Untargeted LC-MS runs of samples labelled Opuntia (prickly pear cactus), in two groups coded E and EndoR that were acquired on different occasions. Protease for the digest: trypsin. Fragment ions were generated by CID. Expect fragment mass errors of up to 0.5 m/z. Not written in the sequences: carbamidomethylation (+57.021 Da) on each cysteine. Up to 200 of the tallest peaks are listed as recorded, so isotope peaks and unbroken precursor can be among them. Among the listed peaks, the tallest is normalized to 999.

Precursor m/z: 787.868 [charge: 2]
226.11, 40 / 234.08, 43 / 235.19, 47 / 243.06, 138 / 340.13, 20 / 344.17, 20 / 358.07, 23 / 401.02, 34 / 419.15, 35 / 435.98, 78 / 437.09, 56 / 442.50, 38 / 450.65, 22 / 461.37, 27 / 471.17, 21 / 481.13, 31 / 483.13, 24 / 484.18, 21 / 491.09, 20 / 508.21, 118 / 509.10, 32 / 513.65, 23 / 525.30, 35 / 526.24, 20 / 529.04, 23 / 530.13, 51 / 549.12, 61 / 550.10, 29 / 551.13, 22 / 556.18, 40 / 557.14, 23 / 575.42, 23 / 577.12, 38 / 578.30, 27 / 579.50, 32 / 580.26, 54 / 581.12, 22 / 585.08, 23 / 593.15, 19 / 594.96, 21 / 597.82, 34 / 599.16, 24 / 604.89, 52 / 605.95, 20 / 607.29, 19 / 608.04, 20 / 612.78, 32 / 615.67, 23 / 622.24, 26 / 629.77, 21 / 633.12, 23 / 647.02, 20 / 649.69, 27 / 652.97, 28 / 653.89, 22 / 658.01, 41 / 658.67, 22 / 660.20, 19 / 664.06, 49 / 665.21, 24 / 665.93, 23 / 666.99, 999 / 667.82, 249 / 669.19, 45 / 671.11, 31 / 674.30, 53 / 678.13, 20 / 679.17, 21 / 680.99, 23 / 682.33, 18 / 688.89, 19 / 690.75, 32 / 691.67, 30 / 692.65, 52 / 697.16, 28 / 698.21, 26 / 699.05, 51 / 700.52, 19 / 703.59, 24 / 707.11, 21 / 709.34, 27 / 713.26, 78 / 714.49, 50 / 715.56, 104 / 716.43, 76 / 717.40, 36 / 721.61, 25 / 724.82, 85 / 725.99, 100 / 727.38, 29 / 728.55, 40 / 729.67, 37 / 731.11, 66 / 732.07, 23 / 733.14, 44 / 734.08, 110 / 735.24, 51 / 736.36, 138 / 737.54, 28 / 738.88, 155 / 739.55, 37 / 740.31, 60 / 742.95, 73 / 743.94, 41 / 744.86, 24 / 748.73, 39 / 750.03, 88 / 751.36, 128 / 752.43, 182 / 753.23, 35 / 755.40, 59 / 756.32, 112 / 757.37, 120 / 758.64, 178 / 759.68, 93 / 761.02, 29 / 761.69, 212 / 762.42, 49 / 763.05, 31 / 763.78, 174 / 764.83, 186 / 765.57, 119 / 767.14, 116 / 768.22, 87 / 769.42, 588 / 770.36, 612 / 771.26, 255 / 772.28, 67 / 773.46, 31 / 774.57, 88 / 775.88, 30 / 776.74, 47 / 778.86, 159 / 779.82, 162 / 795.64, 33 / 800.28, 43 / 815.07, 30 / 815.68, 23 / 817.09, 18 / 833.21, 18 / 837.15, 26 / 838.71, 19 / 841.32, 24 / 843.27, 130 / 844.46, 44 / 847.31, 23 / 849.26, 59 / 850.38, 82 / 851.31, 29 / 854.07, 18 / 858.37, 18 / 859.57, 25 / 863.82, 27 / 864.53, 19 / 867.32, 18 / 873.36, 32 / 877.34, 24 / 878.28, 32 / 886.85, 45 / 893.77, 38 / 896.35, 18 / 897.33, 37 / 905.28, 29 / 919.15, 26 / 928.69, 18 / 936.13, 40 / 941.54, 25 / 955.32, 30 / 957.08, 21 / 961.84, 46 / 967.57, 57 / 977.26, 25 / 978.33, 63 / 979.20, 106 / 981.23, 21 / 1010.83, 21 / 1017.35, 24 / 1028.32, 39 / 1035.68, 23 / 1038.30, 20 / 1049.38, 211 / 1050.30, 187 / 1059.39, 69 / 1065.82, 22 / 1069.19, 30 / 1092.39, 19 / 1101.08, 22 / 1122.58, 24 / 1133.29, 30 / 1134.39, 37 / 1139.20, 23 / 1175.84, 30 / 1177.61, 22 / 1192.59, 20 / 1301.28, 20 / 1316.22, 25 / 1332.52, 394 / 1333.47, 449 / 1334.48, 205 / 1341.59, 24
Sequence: NQPSVAENGEISDSK 0.99
Calculated monoisotopic mass: 1573.7220 Da
Explained intensity: 19%
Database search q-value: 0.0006
Neutral mass: 1573.721 Da
Peaks accounted for: 226.11 = b2-NH3; 234.08 = y2; 243.06 = b2; 508.21 = b5-H2O; 549.12 = y5; 550.10 = y5 isotope; 580.26 = b6-NH3; 581.12 = b6-NH3 isotope; 666.99 = y13++; 778.86 = p-H2O++; 897.33 = b9; 978.33 = y9; 1049.38 = y10; 1332.52 = y13; 1341.59 = b13